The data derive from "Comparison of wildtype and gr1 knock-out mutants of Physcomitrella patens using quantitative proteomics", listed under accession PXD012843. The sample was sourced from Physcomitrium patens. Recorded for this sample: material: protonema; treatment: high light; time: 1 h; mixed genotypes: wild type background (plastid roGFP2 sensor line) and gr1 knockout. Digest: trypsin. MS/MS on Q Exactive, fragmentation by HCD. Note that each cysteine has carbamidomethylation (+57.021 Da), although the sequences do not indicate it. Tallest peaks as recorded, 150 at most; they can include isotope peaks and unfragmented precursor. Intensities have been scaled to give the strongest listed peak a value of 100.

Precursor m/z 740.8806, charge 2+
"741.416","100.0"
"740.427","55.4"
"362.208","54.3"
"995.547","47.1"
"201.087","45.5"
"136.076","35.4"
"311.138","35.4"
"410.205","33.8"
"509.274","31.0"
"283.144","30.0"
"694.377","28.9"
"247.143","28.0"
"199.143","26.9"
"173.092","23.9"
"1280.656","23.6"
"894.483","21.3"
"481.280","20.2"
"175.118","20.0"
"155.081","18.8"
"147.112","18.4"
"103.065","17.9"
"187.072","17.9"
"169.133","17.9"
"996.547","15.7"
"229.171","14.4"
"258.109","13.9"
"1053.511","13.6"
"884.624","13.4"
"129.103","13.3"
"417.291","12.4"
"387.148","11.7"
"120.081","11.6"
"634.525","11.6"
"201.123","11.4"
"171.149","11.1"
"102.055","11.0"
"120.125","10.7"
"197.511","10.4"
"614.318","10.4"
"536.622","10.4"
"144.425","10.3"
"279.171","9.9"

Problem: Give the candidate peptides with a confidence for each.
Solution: AEGEVTSIN(deam)GVYLK
Conf.: 85%

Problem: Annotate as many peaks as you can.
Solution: imm(E) 102.055, y1-H2O 129.103, imm(Y) 136.076, y1 147.112, a2 173.092, b2 201.087, b3 258.109, b4 387.148, y6 694.377, y8 894.483, y9 995.547, y9 isotope 996.547, y12 1280.656

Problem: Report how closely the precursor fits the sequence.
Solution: The calculated value is m/z 740.8801, and the resulting error is +0.6 ppm.

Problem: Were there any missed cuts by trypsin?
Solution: No site was missed.